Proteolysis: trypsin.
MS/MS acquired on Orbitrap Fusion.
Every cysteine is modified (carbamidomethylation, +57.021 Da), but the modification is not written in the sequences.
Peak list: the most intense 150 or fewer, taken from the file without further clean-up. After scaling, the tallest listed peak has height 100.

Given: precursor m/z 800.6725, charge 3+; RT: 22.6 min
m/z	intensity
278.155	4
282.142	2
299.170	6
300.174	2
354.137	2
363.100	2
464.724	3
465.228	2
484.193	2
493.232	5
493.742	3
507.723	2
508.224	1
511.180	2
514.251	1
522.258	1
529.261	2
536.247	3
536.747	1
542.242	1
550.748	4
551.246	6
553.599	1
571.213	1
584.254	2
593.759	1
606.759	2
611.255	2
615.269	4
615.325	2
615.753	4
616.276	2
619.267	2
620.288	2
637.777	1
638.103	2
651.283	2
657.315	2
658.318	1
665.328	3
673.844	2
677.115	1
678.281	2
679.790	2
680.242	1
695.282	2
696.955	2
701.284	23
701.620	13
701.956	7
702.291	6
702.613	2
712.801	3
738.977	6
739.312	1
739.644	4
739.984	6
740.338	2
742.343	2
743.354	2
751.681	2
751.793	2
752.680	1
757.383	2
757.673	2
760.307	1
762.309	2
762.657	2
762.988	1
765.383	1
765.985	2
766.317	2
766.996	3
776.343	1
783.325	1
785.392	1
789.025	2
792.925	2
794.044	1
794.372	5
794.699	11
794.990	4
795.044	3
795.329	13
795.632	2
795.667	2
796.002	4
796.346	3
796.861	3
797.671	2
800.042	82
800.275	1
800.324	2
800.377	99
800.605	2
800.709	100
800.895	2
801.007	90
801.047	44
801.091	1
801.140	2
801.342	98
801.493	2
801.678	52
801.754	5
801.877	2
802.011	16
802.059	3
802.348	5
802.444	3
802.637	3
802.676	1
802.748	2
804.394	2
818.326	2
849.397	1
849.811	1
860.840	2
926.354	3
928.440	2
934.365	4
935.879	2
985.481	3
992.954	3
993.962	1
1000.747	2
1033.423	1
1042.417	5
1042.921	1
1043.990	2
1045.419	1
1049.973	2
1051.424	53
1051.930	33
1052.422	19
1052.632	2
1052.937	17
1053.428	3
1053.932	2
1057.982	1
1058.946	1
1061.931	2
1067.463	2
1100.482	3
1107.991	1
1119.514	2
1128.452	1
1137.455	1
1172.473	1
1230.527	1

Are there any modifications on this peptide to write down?
Yes, as follows: deamidation on N12.

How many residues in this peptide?
20 amino acid residues.

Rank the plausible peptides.
NAIPHCDSFEEN[Deamidated]GYTKEEMK
ID confidence: 98%

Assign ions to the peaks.
278.155	y2
536.247	y4
765.383	y6
928.440	y7
464.724	y7²⁺
985.481	y8
493.232	y8²⁺
1100.482	y9
550.748	y9²⁺
615.269	y10²⁺
679.790	y11²⁺
934.365	y15²⁺
1051.424	y17²⁺
701.284	y17³⁺
1107.991	y18²⁺
738.977	y18³⁺
762.657	y19³⁺
299.170	b3
818.326	b14²⁺
1061.931	b18²⁺
542.242	y9-NH3²⁺
606.759	y10-NH3²⁺
1042.417	y17-H2O²⁺
282.142	b3-NH3
794.990	precursor-NH3³⁺
300.174	b3 isotope
465.228	y7²⁺ isotope
701.620	y17³⁺ isotope
701.956	y17³⁺ 2nd isotope
702.291	y17³⁺ 3rd isotope
739.312	y18³⁺ isotope
762.988	y19³⁺ isotope
1042.921	y17-H2O²⁺ isotope
1051.930	y17²⁺ isotope